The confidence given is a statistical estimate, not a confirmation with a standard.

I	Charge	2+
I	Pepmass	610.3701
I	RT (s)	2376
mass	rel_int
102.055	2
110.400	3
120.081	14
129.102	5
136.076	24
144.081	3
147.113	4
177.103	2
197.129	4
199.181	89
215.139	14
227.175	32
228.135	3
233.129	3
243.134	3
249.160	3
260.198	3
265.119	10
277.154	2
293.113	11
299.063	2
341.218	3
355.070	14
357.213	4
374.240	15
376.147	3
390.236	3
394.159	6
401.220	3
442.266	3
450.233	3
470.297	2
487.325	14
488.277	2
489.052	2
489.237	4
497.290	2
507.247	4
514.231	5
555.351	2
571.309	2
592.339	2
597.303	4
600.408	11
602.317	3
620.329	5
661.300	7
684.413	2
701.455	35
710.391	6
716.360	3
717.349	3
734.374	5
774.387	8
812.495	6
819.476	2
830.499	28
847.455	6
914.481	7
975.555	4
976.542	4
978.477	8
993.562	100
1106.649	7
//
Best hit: LIYETLLNIK
Probability: 99%
Modifications: none
Chemical formula: C58H98N12O16
Calculated monoisotopic mass: 1218.7224 Da
Mass error: +2.7 ppm
Cleavages seen: 9 of 9
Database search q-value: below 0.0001
From protein: Cellulase (Celly_0304, F0RHN0)
Protein positions: 344-353
Species: Cellulophaga lytica
Fragment ions: 102.06 = immonium E | 129.10 = y1-H2O | 136.08 = immonium Y | 147.11 = y1 | 197.13 = int(TL-H2O) | 199.18 = a2 | 215.14 = int(TL) | 227.18 = b2 | 228.14 = int(LN) | 249.16 = int(IY-CO) | 260.20 = y2 | 265.12 = int(YE-CO) | 277.15 = int(IY) | 293.11 = int(YE) | 341.22 = int(LLN) | 357.21 = y3-NH3 | 374.24 = y3 | 390.24 = b3 | 394.16 = int(YET) | 442.27 = int(TLLN) | 470.30 = y4-NH3 | 487.33 = y4 | 488.28 = y8-H2O(2+) | 507.25 = int(IYET) | 600.41 = y5 | 602.32 = b5-H2O | 620.33 = b5 | 701.46 = y6 | 812.50 = y7-H2O | 830.50 = y7 | 975.56 = y8-H2O | 976.54 = y8-NH3 | 993.56 = y8 | 1106.65 = y9

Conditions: Species in the dataset: Cellulophaga lytica and Pseudosulfitobacter pseudonitzschiae. Recorded for this sample: material: cells from agar colonies; medium: RMAR agar (1.2% agar). Cleavage enzyme: trypsin. MS instrument: Orbitrap Exploris 480 | fragmentation: HCD.